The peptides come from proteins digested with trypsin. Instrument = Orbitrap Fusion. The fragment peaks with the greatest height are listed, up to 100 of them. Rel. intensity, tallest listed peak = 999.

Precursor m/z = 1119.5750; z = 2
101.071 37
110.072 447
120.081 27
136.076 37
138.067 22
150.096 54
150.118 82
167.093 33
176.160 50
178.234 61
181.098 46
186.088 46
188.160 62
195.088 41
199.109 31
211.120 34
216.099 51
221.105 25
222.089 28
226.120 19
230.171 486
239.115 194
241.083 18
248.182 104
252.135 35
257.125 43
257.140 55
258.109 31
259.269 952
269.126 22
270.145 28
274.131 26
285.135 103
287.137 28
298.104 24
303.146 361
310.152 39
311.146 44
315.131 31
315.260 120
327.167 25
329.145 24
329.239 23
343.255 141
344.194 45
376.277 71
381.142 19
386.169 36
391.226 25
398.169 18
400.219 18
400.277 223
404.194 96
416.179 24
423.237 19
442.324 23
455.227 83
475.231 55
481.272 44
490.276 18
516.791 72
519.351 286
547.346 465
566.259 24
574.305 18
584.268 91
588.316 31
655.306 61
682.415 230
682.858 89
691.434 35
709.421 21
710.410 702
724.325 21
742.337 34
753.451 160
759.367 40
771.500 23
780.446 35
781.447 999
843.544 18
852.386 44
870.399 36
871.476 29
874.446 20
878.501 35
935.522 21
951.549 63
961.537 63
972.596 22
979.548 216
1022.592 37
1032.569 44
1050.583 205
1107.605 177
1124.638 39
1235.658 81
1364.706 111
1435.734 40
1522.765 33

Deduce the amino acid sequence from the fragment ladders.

The precursor m/z of 1119.5750 at charge 2+ translates to a neutral mass of 2237.135 Da.

Take water plus a proton (19.018) as the start and read the y series from the C-terminus:
y2 303.146: +284.128 = a gap (could be F + H, in either order)
y3 404.194: +101.048 = T
y4 475.231: +71.037 = A
y5 588.316: +113.085 = L/I
y? 874.446: +286.130 = an unread stretch
Remainder from the last y ion to MH+: 1363.70 = an unread stretch

Series: b; read from: N-terminus; start: a proton (1.007):
b1 343.255: +342.248 = L/I with the terminal +229.16
b2 400.277: +57.022 = G
b3 547.346: +147.069 = F
b4 710.410: +163.064 = Y
b5 781.447: +71.037 = A
b6 878.501: +97.054 = P
b7 979.548: +101.047 = T
b8 1050.583: +71.035 = A
b9 1107.605: +57.022 = G
b10 1235.658: +128.053 = Q
b11 1364.706: +129.048 = E
b12 1435.734: +71.028 = A
b13 1522.765: +87.031 = S

b 1522.765 plus y 588.316 differs from the neutral mass plus two protons by 128.07 = Q

The steps fix (+229.16)-LGFYAPTAGQEASQLAT{284.128}, where a mass stands for residues that they leave open. L is written for L/I.

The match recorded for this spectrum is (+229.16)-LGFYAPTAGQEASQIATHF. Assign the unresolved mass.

The gap of 284.128 is HF, calculated 284.127.
Its calculated mass is 2237.132 Da, and the precursor gives 2237.135.

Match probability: 99%
Explained peaks: 101.071 = Imm-Q | 110.072 = Imm-H | 120.081 = Imm-F | 136.076 = Imm-Y | 181.098 = int. PT-H2O | 186.088 = int. GQ | 199.109 = int. PT | 211.120 = int. TH-CO | 216.099 = int. SQ | 221.105 = int. TH-H2O | 230.171 = intact tag | 239.115 = int. TH | 252.135 = int. APT-H2O | 257.125 = int. AGQ | 258.109 = int. QE | 269.126 = int. ASQ-H2O | 270.145 = int. APT | 285.135 = y2-H2O | 287.137 = int. ASQ | 303.146 = y2 | 310.152 = int. ATH | 315.131 = int. GQE | 315.260 = a1 | 327.167 = int. PTAG | 329.145 = int. QEA | 343.255 = b1 | 386.169 = int. AGQE | 400.219 = int. ASQI | 400.277 = b2 | 404.194 = y3 | 416.179 = int. QEAS | 423.237 = int. IATH | 455.227 = int. PTAGQ | 475.231 = y4 | 519.351 = a3 | 547.346 = b3 | 584.268 = int. PTAGQE | 588.316 = y5 | 682.415 = a4 | 710.410 = b4 | 753.451 = a5 | 781.447 = b5 | 874.446 = y8 | 878.501 = b6 | 951.549 = a7 | 961.537 = b7-H2O | 979.548 = b7 | 1022.592 = a8 | 1032.569 = b8-H2O | 1050.583 = b8 | 1107.605 = b9 | 1235.658 = b10 | 1364.706 = b11 | 1435.734 = b12 | 1522.765 = b13